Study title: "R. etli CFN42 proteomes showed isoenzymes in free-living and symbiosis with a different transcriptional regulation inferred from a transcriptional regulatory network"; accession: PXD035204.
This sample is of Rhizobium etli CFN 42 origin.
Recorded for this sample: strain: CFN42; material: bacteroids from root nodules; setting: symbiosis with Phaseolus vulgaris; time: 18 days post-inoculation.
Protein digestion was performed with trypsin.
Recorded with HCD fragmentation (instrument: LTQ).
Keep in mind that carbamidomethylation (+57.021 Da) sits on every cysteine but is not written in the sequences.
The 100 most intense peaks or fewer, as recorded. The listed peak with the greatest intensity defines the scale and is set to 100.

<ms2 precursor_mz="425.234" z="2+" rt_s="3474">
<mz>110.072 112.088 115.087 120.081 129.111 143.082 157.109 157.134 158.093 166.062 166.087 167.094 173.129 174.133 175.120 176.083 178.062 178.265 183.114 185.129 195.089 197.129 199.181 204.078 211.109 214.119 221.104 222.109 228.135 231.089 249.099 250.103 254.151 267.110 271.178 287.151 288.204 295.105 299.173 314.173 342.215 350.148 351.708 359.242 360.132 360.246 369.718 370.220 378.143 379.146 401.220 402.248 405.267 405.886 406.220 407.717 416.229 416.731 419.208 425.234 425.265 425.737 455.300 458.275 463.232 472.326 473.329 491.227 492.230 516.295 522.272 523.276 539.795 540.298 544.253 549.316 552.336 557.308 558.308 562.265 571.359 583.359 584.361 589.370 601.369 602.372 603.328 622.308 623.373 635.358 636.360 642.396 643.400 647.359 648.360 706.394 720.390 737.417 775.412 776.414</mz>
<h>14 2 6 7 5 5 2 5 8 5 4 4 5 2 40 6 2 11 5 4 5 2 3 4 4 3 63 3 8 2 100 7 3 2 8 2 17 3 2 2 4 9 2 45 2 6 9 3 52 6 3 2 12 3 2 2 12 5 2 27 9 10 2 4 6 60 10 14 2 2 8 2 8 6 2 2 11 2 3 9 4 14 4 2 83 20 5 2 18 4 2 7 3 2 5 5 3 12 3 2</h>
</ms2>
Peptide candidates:
1. [-17.0265]-QHELALR	0.99
PTMs: cyclisation to pyroglutamate on the N-terminus | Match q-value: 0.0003 | Protein: Probable xylitol dehydrogenase protein (RHE_PE00268, Q2K0Q7) | Residues: 12-18 | Precursor neutral mass: 848.453 Da | Order taken from the database: none
Fragment assignments: 249.099 b_2, 601.369 y_5, 221.104 a_2, 472.326 y_4, 378.143 b_3, 359.242 y_3, 175.120 y_1, 425.234 parent(2+), 602.372 y_5 isotope, 288.204 y_2, 110.072 H immonium, 583.359 y_5-H2O, 491.227 b_4, 416.229 parent-H2O(2+), 473.329 y_4 isotope, 425.737 parent(2+) isotope, 350.148 a_3, 562.265 b_5, 369.718 y_6(2+), 271.178 y_2-NH3, 158.093 y_1-NH3, 250.103 b_2 isotope, 379.146 b_3 isotope, 360.246 y_3 isotope, 463.232 a_4, 416.731 parent-H2O(2+) isotope, 157.134 int. LA-CO, 185.129 int. LA, 342.215 y_3-NH3, 584.361 y_5-H2O isotope, 222.109 a_2 isotope, 370.220 y_6(2+) isotope, 544.253 b_5-H2O, 231.089 b_2-H2O, 492.230 b_4 isotope, 314.173 int. ELA, 267.110 int. HE, 112.088 R-NH3 immonium, 360.132 b_3-H2O, 455.300 y_4-NH3, 157.109 y_1-H2O